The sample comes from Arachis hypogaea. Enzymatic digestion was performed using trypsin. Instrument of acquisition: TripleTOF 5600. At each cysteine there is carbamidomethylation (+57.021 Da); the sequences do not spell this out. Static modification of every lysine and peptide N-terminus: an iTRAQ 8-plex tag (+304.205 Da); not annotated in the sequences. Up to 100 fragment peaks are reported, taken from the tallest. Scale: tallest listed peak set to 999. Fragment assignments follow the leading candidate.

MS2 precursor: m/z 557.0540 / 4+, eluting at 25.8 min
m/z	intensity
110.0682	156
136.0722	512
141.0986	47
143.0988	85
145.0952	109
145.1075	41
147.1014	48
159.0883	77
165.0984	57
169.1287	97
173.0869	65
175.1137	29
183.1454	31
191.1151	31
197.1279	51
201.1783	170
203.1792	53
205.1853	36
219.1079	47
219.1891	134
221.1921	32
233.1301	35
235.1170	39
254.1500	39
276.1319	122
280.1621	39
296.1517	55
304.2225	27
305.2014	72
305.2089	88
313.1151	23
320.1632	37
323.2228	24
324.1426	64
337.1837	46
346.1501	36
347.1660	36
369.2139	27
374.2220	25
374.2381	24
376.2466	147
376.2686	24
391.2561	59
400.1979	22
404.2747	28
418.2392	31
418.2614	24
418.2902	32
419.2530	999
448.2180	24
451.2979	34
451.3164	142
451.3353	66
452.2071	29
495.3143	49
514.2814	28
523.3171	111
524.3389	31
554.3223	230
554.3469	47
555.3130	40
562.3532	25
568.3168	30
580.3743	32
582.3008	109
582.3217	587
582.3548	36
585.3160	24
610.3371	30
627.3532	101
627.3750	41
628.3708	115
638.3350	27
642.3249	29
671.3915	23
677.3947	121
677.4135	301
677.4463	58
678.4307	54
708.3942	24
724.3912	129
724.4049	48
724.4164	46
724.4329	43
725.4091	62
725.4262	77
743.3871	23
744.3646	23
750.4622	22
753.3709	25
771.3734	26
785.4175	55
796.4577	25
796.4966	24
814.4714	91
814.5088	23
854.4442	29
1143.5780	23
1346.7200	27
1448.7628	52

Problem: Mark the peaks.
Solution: 451.3164 is y1, 677.4135 is y3, 814.4714 is y4, 638.3350 is y7(2+), 1346.7200 is y8, 724.3912 is y9(2+), 419.2530 is b1, 582.3217 is b2, 562.3532 is y2-H2O, 796.4577 is y4-H2O, 391.2561 is a1, 554.3223 is a2, 369.2139 is int. PVTA, 448.2180 is int. TAFQ, 452.2071 is int. QWH

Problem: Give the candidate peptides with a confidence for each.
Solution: NYPVTAFQWHPEK 0.99